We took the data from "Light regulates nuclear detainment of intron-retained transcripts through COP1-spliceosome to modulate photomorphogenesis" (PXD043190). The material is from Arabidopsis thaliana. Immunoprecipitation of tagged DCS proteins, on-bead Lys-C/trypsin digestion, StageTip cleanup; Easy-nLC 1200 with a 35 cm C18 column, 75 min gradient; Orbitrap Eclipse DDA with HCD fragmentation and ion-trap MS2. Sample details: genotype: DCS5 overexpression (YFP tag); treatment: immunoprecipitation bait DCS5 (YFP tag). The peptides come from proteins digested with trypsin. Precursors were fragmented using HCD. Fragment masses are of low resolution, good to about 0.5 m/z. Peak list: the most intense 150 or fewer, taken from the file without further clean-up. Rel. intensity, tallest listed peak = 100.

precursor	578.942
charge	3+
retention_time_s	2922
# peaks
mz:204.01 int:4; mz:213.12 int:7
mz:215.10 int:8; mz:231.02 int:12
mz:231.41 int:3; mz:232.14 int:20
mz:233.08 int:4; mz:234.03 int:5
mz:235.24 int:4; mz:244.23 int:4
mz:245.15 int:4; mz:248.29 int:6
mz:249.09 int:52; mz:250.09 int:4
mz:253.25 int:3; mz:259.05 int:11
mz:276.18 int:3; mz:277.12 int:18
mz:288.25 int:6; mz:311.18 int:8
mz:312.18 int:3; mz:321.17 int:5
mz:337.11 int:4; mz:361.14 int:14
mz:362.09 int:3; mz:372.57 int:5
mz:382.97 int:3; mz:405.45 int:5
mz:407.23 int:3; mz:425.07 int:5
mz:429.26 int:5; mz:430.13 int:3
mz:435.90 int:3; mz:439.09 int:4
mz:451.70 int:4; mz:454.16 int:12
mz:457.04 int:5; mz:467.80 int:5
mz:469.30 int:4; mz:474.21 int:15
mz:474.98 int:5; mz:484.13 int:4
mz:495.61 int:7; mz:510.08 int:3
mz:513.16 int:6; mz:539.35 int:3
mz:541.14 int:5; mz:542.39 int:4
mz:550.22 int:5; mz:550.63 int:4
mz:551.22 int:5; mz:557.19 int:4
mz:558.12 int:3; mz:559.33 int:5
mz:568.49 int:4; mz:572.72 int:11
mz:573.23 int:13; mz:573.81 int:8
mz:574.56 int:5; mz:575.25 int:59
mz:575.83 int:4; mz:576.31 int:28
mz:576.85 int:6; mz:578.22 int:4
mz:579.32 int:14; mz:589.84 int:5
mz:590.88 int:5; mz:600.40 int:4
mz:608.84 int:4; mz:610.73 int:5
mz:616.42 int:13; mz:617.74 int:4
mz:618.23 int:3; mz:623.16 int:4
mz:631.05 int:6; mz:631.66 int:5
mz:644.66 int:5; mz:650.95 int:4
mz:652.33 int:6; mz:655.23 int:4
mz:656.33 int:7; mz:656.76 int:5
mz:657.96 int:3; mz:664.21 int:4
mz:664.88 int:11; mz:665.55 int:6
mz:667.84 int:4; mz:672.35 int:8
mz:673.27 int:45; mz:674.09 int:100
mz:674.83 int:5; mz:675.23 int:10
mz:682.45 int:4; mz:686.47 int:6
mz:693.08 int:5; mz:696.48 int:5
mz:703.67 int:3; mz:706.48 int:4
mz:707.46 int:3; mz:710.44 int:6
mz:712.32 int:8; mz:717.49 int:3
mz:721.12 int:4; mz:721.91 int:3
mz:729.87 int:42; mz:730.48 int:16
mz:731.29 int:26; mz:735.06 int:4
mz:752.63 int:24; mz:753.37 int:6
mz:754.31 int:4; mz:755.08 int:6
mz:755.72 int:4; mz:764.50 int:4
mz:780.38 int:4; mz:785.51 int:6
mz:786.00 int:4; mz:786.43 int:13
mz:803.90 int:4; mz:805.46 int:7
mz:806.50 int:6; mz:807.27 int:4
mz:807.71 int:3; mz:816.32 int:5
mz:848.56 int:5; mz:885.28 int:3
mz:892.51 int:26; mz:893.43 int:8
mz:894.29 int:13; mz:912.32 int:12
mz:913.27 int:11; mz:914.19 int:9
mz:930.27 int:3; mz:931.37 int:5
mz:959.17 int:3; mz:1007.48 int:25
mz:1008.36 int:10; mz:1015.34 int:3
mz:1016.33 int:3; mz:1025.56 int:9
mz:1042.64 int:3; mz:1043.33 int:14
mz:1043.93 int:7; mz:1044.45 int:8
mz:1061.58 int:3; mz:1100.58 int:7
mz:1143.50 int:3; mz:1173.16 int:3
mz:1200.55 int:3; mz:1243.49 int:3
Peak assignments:
232.14  y2
249.09  a2
259.05  b2-18
277.12  b2
361.14  y3
474.21  y4
572.72  y10(2+)
575.25  y5
616.42  y11(2+)
673.27  y13(2+)
729.87  y14(2+)
752.63  b14(2+)
805.46  y7
892.51  y8
893.43  y8 M+1
912.32  b9-18
1007.48  y9
1008.36  y9 M+1
Candidate: EFIGGSHDSMVTLEGR, high, 99%
Molecular formula: C73H115N21O26S; Theoretical neutral mass: 1733.8043 Da; Matched intensity: 33%; Observed mass: 1733.804 Da; Peptide ends: one end was not made by the enzyme; Order taken from the database: E1-F2, M10-V11, G15-R16